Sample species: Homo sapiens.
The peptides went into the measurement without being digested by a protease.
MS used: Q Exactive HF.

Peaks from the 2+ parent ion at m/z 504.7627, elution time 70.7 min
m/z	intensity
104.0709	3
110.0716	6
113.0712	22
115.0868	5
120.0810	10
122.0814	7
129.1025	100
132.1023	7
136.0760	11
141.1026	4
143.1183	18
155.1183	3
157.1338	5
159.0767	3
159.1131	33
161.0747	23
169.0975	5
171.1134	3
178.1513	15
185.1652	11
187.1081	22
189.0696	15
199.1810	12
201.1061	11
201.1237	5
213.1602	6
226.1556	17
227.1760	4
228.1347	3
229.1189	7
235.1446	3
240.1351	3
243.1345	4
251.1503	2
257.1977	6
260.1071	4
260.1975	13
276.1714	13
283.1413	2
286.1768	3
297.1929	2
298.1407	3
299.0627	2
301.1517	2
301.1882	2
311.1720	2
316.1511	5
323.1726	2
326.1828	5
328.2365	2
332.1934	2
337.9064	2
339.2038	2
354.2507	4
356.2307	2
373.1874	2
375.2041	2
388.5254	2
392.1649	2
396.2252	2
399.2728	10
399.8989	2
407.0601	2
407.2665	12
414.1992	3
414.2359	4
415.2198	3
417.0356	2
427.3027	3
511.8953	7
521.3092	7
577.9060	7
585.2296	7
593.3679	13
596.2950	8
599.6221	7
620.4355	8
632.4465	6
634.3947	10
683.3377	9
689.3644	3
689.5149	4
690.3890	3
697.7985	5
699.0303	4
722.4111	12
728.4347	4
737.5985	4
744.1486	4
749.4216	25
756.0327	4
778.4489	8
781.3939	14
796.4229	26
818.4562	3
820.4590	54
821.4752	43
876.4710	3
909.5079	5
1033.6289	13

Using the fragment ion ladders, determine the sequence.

Precursor m/z 504.7627 at 2+ works out to 1007.511 Da neutral mass.

y series (read from the C-terminus; start 19.018, water plus a proton):
y1 132.1023: +113.0845 = L/I
y2 260.1975: +128.0952 = K
y3 407.2665: +147.0690 = F
y4 521.3092: +114.0427 = N
y5 634.3947: +113.0855 = L/I
y6 749.4216: +115.0269 = D
y7 820.4590: +71.0374 = A
Last y ion to whole peptide (MH+): 188.06 = possibly G + M

b series (read from the N-terminus; start 1.007, a proton):
b2 189.0696: +188.0623 = possibly G + M, or S + T
b3 260.1071: +71.0375 = A

Reading, N- to C-terminus: [188.0623 Da]ADLNFKL (unresolved stretches are given as masses). L is written for L/I.

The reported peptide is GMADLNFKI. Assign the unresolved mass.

GM weighs 188.062, for the gap of 188.0623.
The whole peptide comes to 1007.511 Da, against 1007.511 measured.

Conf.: 0.99
Fragment ions: 820.4590: y7 | 749.4216: y6 | 161.0747: a2 | 189.0696: b2 | 260.1975: y2 | 407.2665: y3 | 634.3947: y5 | 120.0810: imm. F | 521.3092: y4 | 132.1023: y1 | 585.2296: b6-NH3 | 260.1071: b3 | 414.1992: internal ADLN | 375.2041: internal LNF